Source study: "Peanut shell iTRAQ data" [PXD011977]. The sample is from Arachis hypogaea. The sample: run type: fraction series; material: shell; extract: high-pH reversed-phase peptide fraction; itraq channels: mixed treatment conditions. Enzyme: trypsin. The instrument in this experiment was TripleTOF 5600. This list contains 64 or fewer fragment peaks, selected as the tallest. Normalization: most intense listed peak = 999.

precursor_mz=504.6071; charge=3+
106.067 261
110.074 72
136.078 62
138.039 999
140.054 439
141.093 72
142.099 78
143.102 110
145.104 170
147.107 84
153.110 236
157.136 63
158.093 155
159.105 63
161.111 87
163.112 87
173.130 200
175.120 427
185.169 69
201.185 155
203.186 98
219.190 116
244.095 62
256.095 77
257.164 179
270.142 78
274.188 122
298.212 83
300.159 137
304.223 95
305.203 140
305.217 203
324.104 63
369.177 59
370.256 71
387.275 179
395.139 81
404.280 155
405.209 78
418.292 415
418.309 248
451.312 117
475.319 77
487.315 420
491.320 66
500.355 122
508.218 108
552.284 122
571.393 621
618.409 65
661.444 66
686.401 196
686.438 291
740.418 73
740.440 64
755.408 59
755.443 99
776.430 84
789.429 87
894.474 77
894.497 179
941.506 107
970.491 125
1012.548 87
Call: [iTRAQ8plex]-VSIGDAIFTER (confidence 0.90)
Formula: C60[13C]7H110N17[15N]O21
Theoretical neutral mass: 1510.8298 Da
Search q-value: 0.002
Residues whose order the peaks leave open: I3-I7, T9-E10
Peak assignments:
- y1, 175.120
- y3, 405.209
- y4, 552.284
- b1, 404.280
- b2, 491.320
- y1-NH3, 158.093
- whole tag, 305.217